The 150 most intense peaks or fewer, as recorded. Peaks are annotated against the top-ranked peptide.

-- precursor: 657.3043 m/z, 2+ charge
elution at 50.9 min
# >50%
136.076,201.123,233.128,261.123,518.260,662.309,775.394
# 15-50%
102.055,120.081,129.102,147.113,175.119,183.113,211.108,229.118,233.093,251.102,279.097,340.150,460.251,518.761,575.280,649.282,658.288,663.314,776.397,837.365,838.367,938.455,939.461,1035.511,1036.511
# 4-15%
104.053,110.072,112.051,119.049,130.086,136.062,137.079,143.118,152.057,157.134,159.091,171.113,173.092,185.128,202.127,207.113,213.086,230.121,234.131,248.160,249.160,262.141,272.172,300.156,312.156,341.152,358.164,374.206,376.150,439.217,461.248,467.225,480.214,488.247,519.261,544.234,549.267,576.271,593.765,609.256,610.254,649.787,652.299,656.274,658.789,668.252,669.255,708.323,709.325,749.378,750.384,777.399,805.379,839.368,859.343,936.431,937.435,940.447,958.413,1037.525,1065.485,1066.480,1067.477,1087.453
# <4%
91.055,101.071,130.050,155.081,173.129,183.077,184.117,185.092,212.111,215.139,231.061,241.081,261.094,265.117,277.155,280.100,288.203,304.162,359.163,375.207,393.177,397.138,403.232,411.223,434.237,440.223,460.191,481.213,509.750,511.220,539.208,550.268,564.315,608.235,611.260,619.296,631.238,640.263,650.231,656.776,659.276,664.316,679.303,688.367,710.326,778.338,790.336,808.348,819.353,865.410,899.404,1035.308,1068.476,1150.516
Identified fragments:
175.119	y1 +R
304.162	y2 +E
403.232	y3 +V
460.251	y4 +G
575.280	y5 +D
662.309	y6 +S
775.394	y7 +L
938.455	y8 +Y
1035.511	y9 +P
518.260	y9++
279.097	b2 +YD
376.150	b3 +P
539.208	b4 +Y
652.299	b5 +L
509.750	y9-NH3++
251.102	a2
511.220	a4
374.206	PYL internal
102.055	immonium E
136.076	immonium Y
137.079	immonium Y iso1
280.100	b2 iso1
375.207	PYL internal iso1
518.761	y9++ iso1
519.261	y9++ iso2
663.314	y6 iso1
664.316	y6 iso2
776.397	y7 iso1
777.399	y7 iso2
939.461	y8 iso1
1036.511	y9 iso1
Candidate sequences:
1. YDPYLSDGVER (prob. 0.99)
PTMs: none
Calculated monoisotopic mass: 1312.5935 Da
Mass error: +0.4 ppm
Explained intensity: 44%
Protein match: C-terminal-binding protein 1 (CTBP1, Q13363)
Observed mass: 1312.594 Da
Order not fixed by the main ion series: Y1-D2

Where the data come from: The sample was sourced from Homo sapiens. Recorded for this sample: material: peripheral blood mononuclear cell nuclear extract; treatment: none (nuclear proteome); extract: nuclear extract, FASP digest; method: label-free, SAX fractionation; fraction: SAX pH 3. Peptide fragmentation: HCD.